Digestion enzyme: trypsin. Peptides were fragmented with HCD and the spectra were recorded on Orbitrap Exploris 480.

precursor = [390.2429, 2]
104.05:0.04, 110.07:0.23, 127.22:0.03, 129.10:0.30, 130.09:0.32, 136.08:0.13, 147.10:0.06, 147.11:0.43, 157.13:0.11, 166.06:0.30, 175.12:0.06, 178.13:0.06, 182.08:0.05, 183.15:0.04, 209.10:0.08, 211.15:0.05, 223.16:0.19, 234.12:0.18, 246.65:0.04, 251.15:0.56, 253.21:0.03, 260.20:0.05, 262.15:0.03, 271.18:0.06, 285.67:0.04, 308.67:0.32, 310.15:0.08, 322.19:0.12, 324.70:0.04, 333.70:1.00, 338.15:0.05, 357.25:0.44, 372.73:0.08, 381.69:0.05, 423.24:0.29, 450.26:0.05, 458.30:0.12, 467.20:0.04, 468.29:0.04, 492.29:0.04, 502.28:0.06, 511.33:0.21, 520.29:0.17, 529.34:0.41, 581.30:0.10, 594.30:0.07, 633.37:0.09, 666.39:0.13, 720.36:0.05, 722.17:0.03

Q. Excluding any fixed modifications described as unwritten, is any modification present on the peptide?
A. None to report.

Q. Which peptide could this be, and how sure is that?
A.
  LHATPLK (confidence 0.99)

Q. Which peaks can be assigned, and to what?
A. 110.07 [imm H]; 129.10 [y1-18]; 130.09 [y1-17]; 147.11 [y1]; 183.15 [int(PL-28)]; 209.10 [int(HA)]; 211.15 [int(PL)]; 223.16 [a2]; 251.15 [b2]; 260.20 [y2]; 310.15 [int(HAT)]; 322.19 [b3]; 324.70 [y6-18^2]; 333.70 [y6^2]; 357.25 [y3]; 423.24 [b4]; 458.30 [y4]; 492.29 [a5]; 502.28 [b5-18]; 511.33 [y5-18]; 520.29 [b5]; 529.34 [y5]; 633.37 [b6]; 666.39 [y6]

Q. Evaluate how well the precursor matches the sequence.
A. Theory gives m/z 390.2423; the error is then +1.4 ppm.

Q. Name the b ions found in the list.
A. b2, b3, b4, b5 and b6.